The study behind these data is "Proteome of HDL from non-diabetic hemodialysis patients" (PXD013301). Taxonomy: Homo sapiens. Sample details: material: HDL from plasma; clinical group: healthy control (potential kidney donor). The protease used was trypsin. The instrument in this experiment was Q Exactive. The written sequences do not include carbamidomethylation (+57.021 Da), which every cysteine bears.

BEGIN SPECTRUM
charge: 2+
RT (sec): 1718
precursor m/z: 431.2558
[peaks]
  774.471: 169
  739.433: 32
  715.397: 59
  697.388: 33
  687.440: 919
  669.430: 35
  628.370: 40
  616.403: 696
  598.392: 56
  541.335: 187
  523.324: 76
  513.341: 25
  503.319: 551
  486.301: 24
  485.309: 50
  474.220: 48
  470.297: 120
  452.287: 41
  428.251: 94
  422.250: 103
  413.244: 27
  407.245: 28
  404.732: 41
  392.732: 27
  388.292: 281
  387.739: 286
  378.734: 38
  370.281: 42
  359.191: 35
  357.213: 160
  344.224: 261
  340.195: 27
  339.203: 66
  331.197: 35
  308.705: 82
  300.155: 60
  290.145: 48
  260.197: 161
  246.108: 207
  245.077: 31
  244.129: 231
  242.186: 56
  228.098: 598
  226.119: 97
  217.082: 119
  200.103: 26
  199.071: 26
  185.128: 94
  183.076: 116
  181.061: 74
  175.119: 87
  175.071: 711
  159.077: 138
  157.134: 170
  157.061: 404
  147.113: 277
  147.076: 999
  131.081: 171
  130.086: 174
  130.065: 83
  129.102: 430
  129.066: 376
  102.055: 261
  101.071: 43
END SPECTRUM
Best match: SASIDKIK
Confidence: possible
Also possible: SASIKDIK (unlikely)
The peaks leave doubt about the order of one residue pair.
Assignments for the first candidate: 147.113 -> y1 | 260.197 -> y2 | 388.292 -> y3 | 503.319 -> y4 | 616.403 -> y5 | 308.705 -> y5++ | 774.471 -> y7 | 387.739 -> y7++ | 159.077 -> b2 | 246.108 -> b3 | 359.191 -> b4 | 474.220 -> b5 | 715.397 -> b7 | 129.102 -> y1-H2O | 130.086 -> y1-NH3 | 242.186 -> y2-H2O | 370.281 -> y3-H2O | 485.309 -> y4-H2O | 598.392 -> y5-H2O | 378.734 -> y7-H2O++ | 228.098 -> b3-H2O | 697.388 -> b7-H2O | 131.081 -> a2 | 331.197 -> a4 | 422.250 -> p-H2O++ | 357.213 -> internal IDK | 470.297 -> internal IDKI